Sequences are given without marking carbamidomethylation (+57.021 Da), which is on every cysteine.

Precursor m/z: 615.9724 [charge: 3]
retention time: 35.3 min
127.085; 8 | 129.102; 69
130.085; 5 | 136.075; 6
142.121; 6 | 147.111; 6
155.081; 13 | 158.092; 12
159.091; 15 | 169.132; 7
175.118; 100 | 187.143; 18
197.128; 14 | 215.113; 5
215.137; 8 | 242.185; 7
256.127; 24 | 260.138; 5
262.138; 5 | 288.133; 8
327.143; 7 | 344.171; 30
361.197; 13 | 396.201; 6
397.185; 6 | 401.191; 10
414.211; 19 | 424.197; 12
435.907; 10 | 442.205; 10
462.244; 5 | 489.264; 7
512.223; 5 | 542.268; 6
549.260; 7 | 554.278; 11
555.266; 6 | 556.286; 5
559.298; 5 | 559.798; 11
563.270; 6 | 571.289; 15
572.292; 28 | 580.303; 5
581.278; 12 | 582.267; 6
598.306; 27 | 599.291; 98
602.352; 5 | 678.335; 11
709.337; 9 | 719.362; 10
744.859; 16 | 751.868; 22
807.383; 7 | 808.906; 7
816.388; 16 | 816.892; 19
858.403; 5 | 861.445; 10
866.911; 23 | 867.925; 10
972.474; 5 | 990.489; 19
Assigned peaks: 175.118 is y1 +R; 549.260 is y5; 719.362 is y7 +GI; 571.289 is y10++ +REH; 678.335 is y12++ +VD; 751.868 is y13++ +F; 816.388 is y14++ +E; 866.911 is y15++ +T; 215.137 is b2 +IT; 861.445 is b7; 990.489 is b8 +E; 158.092 is y1-NH3; 807.383 is y14-H2O++; 858.403 is y15-NH3++; 197.128 is b2-H2O; 972.474 is b8-H2O; 555.266 is b9-H2O++; 187.143 is a2; 816.892 is y14++ isotope
Candidate: ITEFVDREHGIASTDR (99%)
Modifications: none
Monoisotopic mass: 1844.9017 Da
Error: -3.4 ppm
Explained intensity: 36%
Protein match: Glycosyltransferase 2-like domain-containing protein (NITMOv2_3506, A0A0K2GG16)
Residues: 252-267
Taxon: Nitrospira moscoviensis
Residues the ladder does not order: V5-D6, G10-I11, A12-D15

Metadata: This one is from Nitrospira moscoviensis. Recorded for this sample: run type: fraction series; strain: M-1; genome: NZ_CP011801.1; material: cells; medium: NOB mineral salts medium with nitrite; setting: membrane bioreactor, steady state; extract: soluble protein fraction, high pH reversed-phase fractionated; fraction: high pH fraction 3. The digest was prepared with trypsin. Spectra from Q Exactive.